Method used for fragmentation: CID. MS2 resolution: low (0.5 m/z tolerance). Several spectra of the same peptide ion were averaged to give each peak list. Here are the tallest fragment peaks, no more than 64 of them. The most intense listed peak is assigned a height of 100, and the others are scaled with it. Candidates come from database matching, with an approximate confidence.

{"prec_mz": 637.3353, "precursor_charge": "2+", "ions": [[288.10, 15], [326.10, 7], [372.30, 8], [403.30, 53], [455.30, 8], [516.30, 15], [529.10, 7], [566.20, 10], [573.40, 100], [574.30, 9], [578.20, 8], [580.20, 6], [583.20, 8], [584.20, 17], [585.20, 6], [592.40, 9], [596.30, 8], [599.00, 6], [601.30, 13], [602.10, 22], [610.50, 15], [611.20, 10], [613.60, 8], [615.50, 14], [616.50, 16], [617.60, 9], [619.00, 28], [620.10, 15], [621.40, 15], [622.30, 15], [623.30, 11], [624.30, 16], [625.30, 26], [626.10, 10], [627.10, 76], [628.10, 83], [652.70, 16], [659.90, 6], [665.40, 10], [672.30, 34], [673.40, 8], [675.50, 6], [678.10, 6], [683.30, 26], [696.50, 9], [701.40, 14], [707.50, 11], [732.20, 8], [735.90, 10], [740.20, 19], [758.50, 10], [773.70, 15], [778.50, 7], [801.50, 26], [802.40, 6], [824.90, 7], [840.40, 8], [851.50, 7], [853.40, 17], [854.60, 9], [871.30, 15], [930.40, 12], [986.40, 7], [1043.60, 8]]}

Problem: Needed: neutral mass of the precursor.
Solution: Evaluating 2 × (m/z − 1.00728) gives 1272.656 Da.

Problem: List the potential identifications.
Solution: ETLEEVGIDLR
Confidence: very high
Runners-up: none close

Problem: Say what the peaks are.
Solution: 288.10 y2; 403.30 y3; 516.30 y4; 573.40 y5; 672.30 y6; 801.50 y7; 930.40 y8; 1043.60 y9; 602.10 b5; 701.40 b6; 758.50 b7; 871.30 b8; 986.40 b9; 326.10 b3-18; 455.30 b4-18; 584.20 b5-18; 683.30 b6-18; 853.40 b8-18; 628.10 p-18(2+); 574.30 y5 M+1; 585.20 b5-18 M+1; 673.40 y6 M+1; 802.40 y7 M+1; 854.60 b8-18 M+1